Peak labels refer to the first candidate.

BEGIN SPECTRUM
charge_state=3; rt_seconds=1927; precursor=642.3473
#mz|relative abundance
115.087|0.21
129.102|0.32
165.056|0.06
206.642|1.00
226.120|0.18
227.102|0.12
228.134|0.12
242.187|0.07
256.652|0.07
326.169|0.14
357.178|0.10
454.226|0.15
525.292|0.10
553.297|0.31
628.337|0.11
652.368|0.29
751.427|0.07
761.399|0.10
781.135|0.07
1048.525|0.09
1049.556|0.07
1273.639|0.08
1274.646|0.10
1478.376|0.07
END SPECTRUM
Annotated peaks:
y6: 761.399
y11: 1273.639
b3 +VPE: 326.169
b5 +VQ: 553.297
b6 +V: 652.368
y1-H2O: 129.102
y11-H2O^2: 628.337
internal-EVQ: 357.178
internal-PEVQ: 454.226
y11+i: 1274.646
Best candidate: VPEVQVPQSSIDEELKK
Match confidence: 0.90
Competing matches: -
Theoretical neutral mass: 1924.0153 Da; Intensity explained: 43%; Bond coverage: 4 of 16; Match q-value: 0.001; Source protein: Cell division protein FtsZ 1 (ftsZ1, Q8TZK3); Position in protein: 19-35; Protein's organism: Pyrococcus furiosus; Neutral mass: 1924.020 Da; Residues the ladder does not order: V1-E3, V4-Q5, P7-I11, D12-K17

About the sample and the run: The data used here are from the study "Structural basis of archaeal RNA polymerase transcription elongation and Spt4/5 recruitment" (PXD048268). The analysed material came from Pyrococcus furiosus. Protein digestion was performed with trypsin. The mass spectrometer used for acquisition was Q Exactive HF.